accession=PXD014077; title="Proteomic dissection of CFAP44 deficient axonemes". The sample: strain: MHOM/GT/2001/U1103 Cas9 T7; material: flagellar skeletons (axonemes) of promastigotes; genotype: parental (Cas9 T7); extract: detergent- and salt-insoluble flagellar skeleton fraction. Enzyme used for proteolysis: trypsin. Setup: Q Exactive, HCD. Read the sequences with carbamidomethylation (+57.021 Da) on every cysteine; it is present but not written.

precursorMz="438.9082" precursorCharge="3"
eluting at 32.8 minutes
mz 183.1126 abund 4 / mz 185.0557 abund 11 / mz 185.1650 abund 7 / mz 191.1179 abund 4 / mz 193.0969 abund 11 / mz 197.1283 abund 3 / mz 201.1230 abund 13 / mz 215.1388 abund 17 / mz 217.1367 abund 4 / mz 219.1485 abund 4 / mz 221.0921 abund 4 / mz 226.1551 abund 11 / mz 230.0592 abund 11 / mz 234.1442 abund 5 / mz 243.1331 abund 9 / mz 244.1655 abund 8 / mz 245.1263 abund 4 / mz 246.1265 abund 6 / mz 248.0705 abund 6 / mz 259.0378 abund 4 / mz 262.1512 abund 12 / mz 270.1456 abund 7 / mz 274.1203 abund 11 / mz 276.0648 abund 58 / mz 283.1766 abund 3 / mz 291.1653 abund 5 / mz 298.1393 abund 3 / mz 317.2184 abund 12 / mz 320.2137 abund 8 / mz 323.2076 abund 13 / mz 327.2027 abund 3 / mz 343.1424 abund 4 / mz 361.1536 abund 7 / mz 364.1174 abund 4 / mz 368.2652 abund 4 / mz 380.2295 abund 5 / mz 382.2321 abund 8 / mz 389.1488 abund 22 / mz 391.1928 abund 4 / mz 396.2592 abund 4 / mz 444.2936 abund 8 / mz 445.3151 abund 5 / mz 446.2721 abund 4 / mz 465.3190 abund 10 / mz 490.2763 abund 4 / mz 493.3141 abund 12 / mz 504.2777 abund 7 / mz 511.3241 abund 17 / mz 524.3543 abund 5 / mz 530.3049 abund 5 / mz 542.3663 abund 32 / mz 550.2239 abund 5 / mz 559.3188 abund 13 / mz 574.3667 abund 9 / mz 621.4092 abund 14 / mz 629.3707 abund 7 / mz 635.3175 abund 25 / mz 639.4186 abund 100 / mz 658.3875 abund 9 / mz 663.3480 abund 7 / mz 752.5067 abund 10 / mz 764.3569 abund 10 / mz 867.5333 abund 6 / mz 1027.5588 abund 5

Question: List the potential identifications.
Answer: SSICDIPPKGLK
Estimated confidence: 0.98

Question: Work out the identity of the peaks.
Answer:
270.1456 → b3-H2O+
283.1766 → int PKG
317.2184 → y3+
320.2137 → y6++
323.2076 → int PPK
343.1424 → int SIC-H2O
361.1536 → int SIC
380.2295 → int PPKG
389.1488 → int ICD
396.2592 → int PKGL
445.3151 → y4+
493.3141 → int PPKGL
542.3663 → y5+
639.4186 → y6+
752.5067 → y7+
867.5333 → y8+
1027.5588 → y9+

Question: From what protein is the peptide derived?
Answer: Tubulin beta chain (LMXM_32_0794, E9B3R4), residues 401 to 412 (other genes whose proteins hold it: 3).

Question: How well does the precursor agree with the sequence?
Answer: Referenced to the computed m/z of 438.9077, the error is +1.1 ppm.

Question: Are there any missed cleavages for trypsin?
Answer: The sequence shows 1: after K9.